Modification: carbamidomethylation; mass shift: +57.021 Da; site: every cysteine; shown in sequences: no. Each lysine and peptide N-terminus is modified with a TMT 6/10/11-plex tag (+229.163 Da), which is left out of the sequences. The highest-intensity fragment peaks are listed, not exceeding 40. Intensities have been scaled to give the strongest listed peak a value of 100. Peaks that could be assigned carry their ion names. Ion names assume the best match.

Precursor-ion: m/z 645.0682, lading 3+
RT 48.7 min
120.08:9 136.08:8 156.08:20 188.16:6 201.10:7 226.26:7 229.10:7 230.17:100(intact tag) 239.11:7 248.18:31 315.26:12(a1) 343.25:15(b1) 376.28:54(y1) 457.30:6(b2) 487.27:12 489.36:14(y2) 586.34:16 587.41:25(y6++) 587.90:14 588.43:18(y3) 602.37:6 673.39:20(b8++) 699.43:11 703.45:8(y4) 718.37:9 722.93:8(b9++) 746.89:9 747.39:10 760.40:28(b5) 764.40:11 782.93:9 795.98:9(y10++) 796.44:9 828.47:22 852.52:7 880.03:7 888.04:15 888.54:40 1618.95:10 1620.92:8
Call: LNSTDLKDVIK
Confidence in the match: near certain
Lower-ranked matches: -
Formula: C78[13C]12H156N17[15N]3O25
Calculated mass: 1932.1864 Da
Error: -1.9 ppm
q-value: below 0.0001
Protein: Cytoplasmic dynein 2 heavy chain 1 (DYNC2H1, Q8NCM8)
Residues: 2602-2612
Species: Homo sapiens
Neutral mass: 1932.183 Da

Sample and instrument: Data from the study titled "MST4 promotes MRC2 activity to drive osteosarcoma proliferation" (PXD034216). Species sampled: Homo sapiens. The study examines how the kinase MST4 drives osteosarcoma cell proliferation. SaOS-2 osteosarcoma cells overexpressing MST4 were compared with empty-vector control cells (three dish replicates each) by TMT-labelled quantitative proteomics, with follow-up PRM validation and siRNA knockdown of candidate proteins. Experimental condition: strain: SaOS-2; material: osteosarcoma cells; tmt mix: MST4 overexpression and empty vector control, three replicates each. The digestion used trypsin. Measured on Orbitrap Fusion (HCD).